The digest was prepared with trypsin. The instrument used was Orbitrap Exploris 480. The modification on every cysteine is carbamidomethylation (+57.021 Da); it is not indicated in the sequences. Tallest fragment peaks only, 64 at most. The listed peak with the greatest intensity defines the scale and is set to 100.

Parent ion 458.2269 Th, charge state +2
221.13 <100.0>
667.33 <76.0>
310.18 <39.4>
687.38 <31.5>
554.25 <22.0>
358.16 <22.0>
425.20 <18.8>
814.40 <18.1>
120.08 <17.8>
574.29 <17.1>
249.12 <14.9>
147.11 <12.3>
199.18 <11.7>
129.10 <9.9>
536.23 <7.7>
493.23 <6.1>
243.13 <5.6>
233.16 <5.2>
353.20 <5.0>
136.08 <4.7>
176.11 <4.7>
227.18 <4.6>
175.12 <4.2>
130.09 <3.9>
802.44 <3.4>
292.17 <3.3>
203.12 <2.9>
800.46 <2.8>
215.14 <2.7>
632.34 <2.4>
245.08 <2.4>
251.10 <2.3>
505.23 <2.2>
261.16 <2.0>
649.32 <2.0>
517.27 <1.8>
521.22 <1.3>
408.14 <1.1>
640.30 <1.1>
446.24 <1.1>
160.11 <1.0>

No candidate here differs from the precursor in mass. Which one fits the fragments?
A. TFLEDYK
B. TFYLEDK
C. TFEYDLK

A, namely TFLEDYK.

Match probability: 99%
Assigned peaks:
120.08  immonium F
129.10  y(1)-H2O
130.09  y(1)-NH3
136.08  immonium Y
147.11  y(1)
215.14  internal-LE-CO
221.13  a(2)
233.16  internal-FL-CO
243.13  internal-LE
245.08  internal-ED
249.12  b(2)
261.16  internal-FL
292.17  y(2)-H2O
310.18  y(2)
358.16  internal-LED
408.14  internal-EDY
425.20  y(3)
505.23  internal-FLED
521.22  internal-LEDY
536.23  y(4)-H2O
554.25  y(4)
649.32  y(5)-H2O
667.33  y(5)
814.40  y(6)